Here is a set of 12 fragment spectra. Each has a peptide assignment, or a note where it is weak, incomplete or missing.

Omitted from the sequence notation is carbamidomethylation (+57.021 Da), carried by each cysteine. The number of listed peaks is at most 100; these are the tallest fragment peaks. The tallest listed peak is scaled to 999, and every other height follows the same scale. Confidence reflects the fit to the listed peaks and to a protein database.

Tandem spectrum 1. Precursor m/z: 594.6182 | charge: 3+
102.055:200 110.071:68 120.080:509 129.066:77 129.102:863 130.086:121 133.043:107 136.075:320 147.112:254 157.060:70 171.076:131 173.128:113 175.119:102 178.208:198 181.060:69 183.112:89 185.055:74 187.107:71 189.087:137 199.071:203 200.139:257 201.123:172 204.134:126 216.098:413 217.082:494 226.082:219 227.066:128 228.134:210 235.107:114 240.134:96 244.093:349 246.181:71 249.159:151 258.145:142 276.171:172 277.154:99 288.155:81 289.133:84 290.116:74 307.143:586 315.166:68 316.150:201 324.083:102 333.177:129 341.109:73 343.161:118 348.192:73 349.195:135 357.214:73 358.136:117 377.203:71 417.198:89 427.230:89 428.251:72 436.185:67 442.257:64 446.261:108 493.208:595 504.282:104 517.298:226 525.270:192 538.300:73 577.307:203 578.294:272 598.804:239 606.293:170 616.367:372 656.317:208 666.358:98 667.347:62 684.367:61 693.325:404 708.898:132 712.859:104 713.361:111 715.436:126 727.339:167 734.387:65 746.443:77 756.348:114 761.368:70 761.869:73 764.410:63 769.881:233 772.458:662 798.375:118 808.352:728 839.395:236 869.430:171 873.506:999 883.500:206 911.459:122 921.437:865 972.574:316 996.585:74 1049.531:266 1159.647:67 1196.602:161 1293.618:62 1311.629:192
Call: NENLDFKIDSLGECK (0.99)
Mods: only the fixed ones; Formula: C75H120N20O28S; Matched intensity: 50%
Ion assignments:
y1 147.112
y2 307.143
y3 436.185
y4 493.208
y5 606.293
y6 693.325
y7 808.352
y8 921.437
y9 1049.531
y9++ 525.270
y10 1196.602
y10++ 598.804
y11 1311.629
y11++ 656.317
y12++ 712.859
y13++ 769.881
b2 244.093
b3 358.136
y1-H2O 129.102
y1-NH3 130.086
y2-H2O 289.133
y2-NH3 290.116
y11-H2O 1293.618
y13-NH3++ 761.368
b2-H2O 226.082
b2-NH3 227.066
b3-NH3 341.109
a2 216.098
internal SLG-H2O 240.134
internal SLG 258.145
internal IDS 316.150
internal NLD 343.161
internal KID 357.214
internal LDFK 504.282
imm E 102.055
imm F 120.080
imm C(cam) 133.043
y12++ isotope 713.361
y13-NH3++ isotope 761.869

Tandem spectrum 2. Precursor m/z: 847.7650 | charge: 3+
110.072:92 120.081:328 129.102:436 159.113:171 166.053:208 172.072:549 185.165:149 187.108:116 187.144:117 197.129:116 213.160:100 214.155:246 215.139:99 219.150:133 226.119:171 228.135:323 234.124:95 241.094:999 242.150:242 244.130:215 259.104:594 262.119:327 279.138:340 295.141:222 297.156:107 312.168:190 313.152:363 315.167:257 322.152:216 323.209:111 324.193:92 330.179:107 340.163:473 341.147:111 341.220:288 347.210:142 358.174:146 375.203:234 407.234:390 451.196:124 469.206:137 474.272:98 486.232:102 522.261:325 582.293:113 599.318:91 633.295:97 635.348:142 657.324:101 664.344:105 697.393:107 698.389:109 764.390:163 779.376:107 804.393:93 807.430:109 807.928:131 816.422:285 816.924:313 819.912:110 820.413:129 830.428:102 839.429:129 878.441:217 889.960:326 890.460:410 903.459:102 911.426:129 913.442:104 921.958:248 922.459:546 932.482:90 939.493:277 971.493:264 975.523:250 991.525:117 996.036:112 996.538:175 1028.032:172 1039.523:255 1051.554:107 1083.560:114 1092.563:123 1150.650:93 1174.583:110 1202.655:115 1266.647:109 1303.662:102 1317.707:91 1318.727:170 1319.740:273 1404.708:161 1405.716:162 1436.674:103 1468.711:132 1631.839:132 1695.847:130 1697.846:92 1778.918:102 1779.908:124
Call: GNSVQIVFGGLSDNIKM[Oxidation]EIDKLM[Oxidation] with an M+1 precursor (0.99)
Mods: oxidation on M17 and oxidation on M23; Formula: C109H182N28O37S2; Matched intensity: 61%
Ion assignments:
y1 166.053
y2 279.138
y3 407.234
y4 522.261
y5 635.348
y6 764.390
y7 911.426
y8 1039.523
y10 1266.647
y12 1468.711
y14++ 819.912
y15 1695.847
y16++ 921.958
y17++ 971.493
y18++ 1028.032
b2 172.072
b3 259.104
b4 358.174
b5 486.232
b6 599.318
b7 698.389
y2-CH4SO 215.139
y8-CH4SO 975.523
y10-CH4SO 1202.655
y12-CH4SO 1404.708
y15-CH4SO 1631.839
y16-CH4SO 1778.918
y16-CH4SO++ 889.960
y16-NH3++ 913.442
y17-CH4SO++ 939.493
y18-CH4SO++ 996.036
y19-NH3++ 1083.560
b3-H2O 241.094
b4-H2O 340.163
b4-NH3 341.147
b5-NH3 469.206
b6-NH3 582.293
a4 330.179
internal GGL 228.135
internal FGG 262.119
internal SVQ-H2O 297.156
internal SVQ 315.167
internal VQI 341.220
internal FGGL 375.203
imm F 120.081
y14++ isotope 820.413
y16-CH4SO++ isotope 890.460
y16++ isotope 922.459
y18-CH4SO++ isotope 996.538
y12-CH4SO isotope 1405.716
y16-CH4SO isotope 1779.908

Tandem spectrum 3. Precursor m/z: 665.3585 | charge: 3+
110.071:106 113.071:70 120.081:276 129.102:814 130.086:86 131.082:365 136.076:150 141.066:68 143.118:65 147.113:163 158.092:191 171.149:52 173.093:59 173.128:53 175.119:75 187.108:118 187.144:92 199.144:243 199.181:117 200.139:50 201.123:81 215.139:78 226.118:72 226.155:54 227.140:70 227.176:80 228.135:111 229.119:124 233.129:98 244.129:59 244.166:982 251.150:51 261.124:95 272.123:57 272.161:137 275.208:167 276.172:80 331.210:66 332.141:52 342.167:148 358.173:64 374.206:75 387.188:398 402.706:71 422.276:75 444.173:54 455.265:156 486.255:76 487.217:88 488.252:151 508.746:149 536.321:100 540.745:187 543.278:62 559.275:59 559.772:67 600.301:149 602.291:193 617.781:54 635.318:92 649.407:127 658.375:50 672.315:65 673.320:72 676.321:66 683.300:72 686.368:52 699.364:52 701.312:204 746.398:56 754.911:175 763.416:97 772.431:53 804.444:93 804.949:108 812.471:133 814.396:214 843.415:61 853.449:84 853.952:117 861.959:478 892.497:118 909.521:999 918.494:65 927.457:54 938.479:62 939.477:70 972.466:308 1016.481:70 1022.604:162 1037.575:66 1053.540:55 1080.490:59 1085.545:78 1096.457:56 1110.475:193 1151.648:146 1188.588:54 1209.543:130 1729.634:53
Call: none found

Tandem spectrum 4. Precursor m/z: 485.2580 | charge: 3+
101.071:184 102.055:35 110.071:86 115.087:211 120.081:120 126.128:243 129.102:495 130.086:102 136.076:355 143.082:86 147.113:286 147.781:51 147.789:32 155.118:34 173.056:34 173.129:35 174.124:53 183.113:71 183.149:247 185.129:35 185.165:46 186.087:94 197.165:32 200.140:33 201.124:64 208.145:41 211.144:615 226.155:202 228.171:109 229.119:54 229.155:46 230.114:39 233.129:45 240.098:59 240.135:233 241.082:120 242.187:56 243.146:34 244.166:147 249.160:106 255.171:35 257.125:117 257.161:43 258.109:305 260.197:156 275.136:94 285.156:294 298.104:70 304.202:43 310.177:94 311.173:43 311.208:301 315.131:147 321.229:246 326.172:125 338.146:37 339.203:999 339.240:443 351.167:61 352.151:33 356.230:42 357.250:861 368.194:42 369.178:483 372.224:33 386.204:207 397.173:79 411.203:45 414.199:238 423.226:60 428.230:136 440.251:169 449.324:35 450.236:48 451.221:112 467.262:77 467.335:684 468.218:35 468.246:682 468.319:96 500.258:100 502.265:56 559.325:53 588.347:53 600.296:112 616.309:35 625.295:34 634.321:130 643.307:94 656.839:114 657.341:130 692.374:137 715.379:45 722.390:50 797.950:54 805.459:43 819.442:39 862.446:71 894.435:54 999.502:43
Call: no reliable match

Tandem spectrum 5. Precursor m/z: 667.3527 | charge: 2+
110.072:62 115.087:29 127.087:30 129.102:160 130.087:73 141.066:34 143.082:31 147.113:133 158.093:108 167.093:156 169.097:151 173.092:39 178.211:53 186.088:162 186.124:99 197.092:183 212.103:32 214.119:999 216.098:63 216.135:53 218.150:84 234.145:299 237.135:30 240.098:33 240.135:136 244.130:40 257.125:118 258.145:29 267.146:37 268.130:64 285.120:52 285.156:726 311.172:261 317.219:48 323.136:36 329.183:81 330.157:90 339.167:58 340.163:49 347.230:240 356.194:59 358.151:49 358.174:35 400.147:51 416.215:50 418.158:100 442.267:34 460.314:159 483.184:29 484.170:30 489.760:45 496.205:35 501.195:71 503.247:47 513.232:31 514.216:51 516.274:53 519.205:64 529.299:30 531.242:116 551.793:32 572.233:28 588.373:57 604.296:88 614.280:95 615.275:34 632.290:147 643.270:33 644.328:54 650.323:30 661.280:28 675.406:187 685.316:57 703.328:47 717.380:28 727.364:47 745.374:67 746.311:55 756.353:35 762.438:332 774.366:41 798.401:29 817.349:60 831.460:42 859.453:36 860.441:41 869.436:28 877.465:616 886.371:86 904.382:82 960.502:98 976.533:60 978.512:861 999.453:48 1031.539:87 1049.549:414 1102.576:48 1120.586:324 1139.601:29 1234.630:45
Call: no confident match

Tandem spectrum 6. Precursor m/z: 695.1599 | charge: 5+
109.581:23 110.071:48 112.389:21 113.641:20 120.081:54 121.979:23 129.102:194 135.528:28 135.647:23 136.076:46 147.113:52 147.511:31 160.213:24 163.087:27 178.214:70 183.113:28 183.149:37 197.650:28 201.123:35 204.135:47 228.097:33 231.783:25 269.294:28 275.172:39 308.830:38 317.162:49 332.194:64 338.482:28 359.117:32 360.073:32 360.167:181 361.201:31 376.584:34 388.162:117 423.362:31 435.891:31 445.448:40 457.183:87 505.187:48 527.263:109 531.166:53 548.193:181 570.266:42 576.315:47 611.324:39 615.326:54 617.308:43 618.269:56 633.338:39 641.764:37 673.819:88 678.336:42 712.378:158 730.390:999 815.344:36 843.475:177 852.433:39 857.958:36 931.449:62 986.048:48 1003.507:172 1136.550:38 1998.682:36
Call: no reliable match

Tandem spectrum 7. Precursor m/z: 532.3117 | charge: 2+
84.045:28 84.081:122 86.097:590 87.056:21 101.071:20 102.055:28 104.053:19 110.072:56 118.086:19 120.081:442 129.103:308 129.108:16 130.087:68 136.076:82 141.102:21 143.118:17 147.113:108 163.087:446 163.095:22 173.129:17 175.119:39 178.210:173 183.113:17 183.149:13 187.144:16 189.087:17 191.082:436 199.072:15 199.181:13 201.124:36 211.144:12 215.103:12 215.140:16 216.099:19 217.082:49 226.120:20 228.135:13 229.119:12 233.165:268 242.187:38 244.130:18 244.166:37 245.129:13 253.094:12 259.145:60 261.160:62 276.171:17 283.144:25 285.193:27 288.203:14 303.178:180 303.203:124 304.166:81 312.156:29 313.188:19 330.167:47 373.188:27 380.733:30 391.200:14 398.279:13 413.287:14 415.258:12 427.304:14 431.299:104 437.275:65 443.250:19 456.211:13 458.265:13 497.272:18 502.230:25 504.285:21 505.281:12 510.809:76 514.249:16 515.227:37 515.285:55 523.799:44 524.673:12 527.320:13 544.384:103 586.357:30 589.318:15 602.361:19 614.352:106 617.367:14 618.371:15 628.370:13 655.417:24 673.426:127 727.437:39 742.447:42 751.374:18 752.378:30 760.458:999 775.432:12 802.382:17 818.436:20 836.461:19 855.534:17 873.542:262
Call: [Acetyl]-FISEIKGVK with an M+1 precursor (0.90)
Mods: acetylation on the N-terminus; Formula: C50H83N11O14; Matched intensity: 56%
Ion assignments:
y1 147.113
y3 303.203
y4 431.299
y5 544.384
y6 673.426
y7 760.458
y7++ 380.733
y8 873.542
y8++ 437.275
y1-H2O 129.103
y1-NH3 130.087
y3-H2O 285.193
y4-H2O 413.287
y6-H2O 655.417
y7-H2O 742.447
y8-H2O 855.534
internal IS-CO 173.129
internal IS-H2O 183.113
internal SE-CO 189.087
internal SE-H2O 199.072
internal IS 201.124
internal SE 217.082
internal IK 242.187
internal ISE-H2O 312.156
internal ISE 330.167
internal IKGV 398.279
internal ISEI 443.250
internal SEIK 458.265
imm E-H2O 84.045
imm K-NH3 84.081
imm L/I 86.097
imm E 102.055
imm F 120.081

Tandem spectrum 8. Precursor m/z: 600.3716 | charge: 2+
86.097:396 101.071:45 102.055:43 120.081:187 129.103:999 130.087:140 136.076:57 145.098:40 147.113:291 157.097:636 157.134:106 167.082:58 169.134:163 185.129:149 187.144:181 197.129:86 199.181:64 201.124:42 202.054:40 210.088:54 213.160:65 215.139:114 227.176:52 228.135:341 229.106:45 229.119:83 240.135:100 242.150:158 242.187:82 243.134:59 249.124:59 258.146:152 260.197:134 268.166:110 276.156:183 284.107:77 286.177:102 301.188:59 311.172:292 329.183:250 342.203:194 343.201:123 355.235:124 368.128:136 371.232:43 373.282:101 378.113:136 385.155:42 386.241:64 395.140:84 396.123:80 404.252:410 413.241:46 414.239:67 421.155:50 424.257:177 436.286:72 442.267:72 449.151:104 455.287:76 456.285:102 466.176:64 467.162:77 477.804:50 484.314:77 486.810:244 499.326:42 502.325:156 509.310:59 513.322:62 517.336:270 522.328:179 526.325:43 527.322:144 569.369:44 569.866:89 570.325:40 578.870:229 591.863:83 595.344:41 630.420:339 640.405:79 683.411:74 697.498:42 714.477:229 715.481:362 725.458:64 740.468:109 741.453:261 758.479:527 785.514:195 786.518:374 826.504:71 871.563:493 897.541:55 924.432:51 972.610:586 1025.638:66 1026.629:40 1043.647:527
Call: [Acetyl]-LATLQLIKEK with an M+1 precursor (0.90)
Mods: acetylation on the N-terminus; Formula: C55H99N13O16; Matched intensity: 48%
Ion assignments:
y1 147.113
y2 276.156
y3 404.252
y4 517.336
y5 630.420
y6 758.479
y7 871.563
y7++ 436.286
y8 972.610
y8++ 486.810
y9 1043.647
y9++ 522.328
y1-H2O 129.103
y1-NH3 130.087
y2-H2O 258.146
y3-H2O 386.241
y4-H2O 499.326
y6-H2O 740.468
y6-NH3 741.453
y6-NH3++ 371.232
y8-H2O++ 477.804
y9-H2O 1025.638
y9-NH3 1026.629
y9-H2O++ 513.322
internal ATL-H2O 268.166
internal ATL 286.177
internal TLQ 343.201
internal LQL 355.235
internal ATLQ 414.239
internal TLQL 456.285
internal LIKE 484.314
imm L/I 86.097
imm Q 101.071
imm E 102.055

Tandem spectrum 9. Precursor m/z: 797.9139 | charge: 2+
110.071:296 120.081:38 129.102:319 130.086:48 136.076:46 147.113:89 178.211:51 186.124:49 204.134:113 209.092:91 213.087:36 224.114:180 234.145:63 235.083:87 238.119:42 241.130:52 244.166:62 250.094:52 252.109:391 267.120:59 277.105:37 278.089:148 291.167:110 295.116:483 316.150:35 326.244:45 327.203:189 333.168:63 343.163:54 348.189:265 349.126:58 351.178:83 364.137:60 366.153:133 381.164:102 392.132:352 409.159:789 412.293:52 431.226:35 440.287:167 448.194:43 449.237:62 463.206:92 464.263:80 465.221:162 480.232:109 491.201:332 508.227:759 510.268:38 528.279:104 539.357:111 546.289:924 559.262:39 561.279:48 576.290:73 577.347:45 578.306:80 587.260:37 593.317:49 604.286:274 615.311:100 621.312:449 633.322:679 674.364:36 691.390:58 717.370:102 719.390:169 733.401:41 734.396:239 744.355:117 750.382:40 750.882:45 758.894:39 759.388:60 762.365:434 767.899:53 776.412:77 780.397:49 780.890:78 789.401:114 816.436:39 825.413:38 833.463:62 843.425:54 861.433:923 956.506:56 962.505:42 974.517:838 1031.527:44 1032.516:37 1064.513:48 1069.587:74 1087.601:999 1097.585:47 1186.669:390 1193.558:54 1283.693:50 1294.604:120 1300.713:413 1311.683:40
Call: [Acetyl]-N[Deamidated]HNVLIVESPTGSGK (0.90)
Mods: acetylation on the N-terminus and deamidation on N1; Formula: C68H111N19O25; Matched intensity: 57%
Ion assignments:
y1 147.113
y2 204.134
y3 291.167
y4 348.189
y5 449.237
y6 546.289
y7 633.322
y8 762.365
y9 861.433
y10 974.517
y11 1087.601
y12 1186.669
y13 1300.713
y14++ 719.390
b8 962.505
y1-H2O 129.102
y1-NH3 130.086
y2-H2O 186.124
y6-H2O 528.279
y7-H2O 615.311
y8-H2O 744.355
y9-H2O 843.425
y10-H2O 956.506
y11-H2O 1069.587
y13-NH3 1283.693
b7-NH3 816.436
b9-H2O 1031.527
parent-NH3++ 789.401
internal HN-CO 224.114
internal HN 252.109
internal VES 316.150
internal VLI 326.244
internal NVL 327.203
internal SPTG 343.163
internal HNV 351.178
internal NVLI 440.287
internal HNVL 464.263
imm H 110.071
b9-H2O isotope 1032.516

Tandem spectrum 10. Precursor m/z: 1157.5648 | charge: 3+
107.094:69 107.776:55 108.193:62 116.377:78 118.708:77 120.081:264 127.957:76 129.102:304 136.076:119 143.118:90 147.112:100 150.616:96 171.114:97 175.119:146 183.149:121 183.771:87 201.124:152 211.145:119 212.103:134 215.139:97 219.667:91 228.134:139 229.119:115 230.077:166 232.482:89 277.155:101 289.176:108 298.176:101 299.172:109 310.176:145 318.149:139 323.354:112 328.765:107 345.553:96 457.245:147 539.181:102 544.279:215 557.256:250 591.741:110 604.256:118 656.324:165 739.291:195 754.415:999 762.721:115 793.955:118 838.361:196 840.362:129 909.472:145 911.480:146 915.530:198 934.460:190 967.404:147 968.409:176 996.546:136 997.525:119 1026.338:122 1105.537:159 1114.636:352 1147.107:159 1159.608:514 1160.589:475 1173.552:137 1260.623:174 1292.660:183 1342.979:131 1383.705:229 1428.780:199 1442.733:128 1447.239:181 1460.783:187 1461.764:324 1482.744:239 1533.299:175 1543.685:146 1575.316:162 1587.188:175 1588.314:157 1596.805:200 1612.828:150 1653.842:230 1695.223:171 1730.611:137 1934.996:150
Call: unidentified

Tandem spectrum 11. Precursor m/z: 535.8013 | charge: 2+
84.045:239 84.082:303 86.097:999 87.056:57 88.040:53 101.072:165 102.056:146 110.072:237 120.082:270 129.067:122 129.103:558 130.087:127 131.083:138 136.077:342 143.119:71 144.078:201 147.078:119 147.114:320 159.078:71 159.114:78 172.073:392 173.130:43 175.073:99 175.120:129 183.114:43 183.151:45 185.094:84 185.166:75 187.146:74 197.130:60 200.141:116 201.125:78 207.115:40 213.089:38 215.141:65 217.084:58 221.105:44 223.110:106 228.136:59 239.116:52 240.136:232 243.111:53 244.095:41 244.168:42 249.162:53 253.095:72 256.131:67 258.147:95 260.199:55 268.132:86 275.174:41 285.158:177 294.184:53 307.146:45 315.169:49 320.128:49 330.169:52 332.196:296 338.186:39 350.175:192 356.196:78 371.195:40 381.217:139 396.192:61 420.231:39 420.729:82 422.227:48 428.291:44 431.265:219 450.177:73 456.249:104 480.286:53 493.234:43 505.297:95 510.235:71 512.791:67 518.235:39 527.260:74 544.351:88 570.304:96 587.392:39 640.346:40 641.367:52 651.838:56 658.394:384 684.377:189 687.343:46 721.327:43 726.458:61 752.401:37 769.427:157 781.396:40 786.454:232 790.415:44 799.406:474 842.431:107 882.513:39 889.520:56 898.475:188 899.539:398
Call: [Acetyl]-Q[Deamidated]LQNIVGQK (0.70) or [Acetyl]-QLQNIVGQK with an M+1 precursor (0.15)
The extra dalton could be deamidation or an isotope peak.
Ion assignments for the first candidate:
y1 147.114
y2 275.174
y3 332.196
y4 431.265
y5 544.351
y6 658.394
y7 786.454
y8 899.539
y1-H2O 129.103
y1-NH3 130.087
y2-NH3 258.147
y3-NH3 315.169
y6-NH3 641.367
y7-NH3 769.427
y8-NH3 882.513
internal VGQ 285.158
internal LQN 356.196
imm Q-NH3 84.045
imm K-NH3 84.082
imm L/I 86.097
imm N 87.056
imm Q 101.072

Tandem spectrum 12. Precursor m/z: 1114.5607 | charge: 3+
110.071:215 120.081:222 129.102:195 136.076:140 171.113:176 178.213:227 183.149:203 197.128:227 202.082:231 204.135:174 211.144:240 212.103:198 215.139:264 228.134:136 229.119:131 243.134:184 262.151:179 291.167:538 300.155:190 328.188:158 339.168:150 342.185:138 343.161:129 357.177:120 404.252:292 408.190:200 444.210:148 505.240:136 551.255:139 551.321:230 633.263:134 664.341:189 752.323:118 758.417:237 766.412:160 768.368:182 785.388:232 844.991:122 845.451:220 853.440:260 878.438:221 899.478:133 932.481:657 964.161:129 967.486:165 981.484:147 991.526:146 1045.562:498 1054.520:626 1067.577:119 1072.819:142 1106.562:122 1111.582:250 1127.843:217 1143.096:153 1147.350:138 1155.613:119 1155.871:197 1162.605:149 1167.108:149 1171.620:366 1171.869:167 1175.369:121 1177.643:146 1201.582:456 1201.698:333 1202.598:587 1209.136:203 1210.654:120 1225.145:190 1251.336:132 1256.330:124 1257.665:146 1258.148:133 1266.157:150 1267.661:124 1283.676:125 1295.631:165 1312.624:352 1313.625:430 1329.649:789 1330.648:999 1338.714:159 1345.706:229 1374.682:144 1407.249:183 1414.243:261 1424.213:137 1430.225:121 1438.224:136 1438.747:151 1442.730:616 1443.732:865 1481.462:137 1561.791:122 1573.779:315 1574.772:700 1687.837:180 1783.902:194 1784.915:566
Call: no confident match

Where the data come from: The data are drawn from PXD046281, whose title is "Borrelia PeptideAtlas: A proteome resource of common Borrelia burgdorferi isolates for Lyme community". Biological source: Borreliella burgdorferi.